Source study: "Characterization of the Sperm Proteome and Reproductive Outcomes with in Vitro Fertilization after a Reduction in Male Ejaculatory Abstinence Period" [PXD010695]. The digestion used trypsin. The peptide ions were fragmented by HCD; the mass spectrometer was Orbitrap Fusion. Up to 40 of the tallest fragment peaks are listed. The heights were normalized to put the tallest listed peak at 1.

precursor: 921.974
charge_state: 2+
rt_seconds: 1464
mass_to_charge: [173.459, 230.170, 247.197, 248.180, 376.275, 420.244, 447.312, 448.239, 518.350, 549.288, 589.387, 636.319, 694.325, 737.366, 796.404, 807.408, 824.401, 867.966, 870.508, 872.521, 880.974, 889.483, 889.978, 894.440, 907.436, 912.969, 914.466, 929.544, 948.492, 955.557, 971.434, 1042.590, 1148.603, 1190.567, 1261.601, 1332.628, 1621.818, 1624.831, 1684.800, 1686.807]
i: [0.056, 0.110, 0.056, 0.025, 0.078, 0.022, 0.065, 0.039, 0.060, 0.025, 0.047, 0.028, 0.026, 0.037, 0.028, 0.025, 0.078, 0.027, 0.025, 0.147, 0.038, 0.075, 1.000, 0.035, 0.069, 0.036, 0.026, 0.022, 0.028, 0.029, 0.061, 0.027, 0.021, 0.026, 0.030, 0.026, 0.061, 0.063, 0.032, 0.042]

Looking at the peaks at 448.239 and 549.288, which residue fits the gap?
That is a gap of 101.049, so it matches threonine (T) (residue mass 101.048).

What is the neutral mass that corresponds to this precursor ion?
1841.933 Da, obtained as 2 × (m/z − 1.00728).

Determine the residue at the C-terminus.
Lysine (K).

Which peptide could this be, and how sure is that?
(+229.16)-W(+31.99)TSTSM(+15.99)PWAAAK(+229.16), probability 0.90

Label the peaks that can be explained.
cleaved tag: 230.170
y1: 376.275
a1: 420.244
y2: 447.312
b1: 448.239
y3: 518.350
b2: 549.288
y4: 589.387
b3: 636.319
b4: 737.366
a5: 796.404
b5: 824.401
y6: 872.521
precursor-CH4SO^2+: 889.978
b6-CH4SO: 907.436
precursor-H2O^2+: 912.969
y7-CH4SO: 955.557
b6: 971.434
y8-CH4SO: 1042.590
b8-CH4SO: 1190.567
b9-CH4SO: 1261.601

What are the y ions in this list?
y1, y2, y3, y4 and y6.

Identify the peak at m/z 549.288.
Identity of m/z 549.288: b2 - the first 2 residues (WT), charge 1+.

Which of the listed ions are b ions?
b1, b2, b3, b4, b5 and b6.

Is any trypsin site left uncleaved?
No, none.